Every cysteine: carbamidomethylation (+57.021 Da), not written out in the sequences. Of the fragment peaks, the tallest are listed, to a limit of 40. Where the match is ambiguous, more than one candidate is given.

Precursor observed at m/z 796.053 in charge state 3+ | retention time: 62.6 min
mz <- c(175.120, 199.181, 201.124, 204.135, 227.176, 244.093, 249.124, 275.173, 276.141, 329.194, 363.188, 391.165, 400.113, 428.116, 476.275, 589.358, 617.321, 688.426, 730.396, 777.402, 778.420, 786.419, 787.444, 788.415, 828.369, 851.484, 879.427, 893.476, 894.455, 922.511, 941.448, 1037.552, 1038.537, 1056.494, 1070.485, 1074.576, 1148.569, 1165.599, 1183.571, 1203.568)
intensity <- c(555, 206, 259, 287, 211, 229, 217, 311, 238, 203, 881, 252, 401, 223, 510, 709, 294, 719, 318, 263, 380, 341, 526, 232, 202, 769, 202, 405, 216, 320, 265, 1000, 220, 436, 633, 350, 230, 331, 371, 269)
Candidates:
- DGTTHQTSLELFM[+31.9898]YLNEVAGK	0.40
- something unlisted	0.60
Observed mass: 2385.137 Da
Fragment matches:
y_2: 204.135
y_3: 275.173
y_6: 617.321
y_7: 730.396
y_8: 893.476
b_9: 941.448
y_9: 1056.494
b_10: 1070.485
b_11: 1183.571
y_10: 1203.568

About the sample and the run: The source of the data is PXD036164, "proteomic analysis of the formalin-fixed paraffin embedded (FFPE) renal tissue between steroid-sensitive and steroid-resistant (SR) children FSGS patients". Sample organism: Homo sapiens. The enzyme used for digestion was trypsin. Spectra were acquired by HCD fragmentation; the instrument was Q Exactive HF.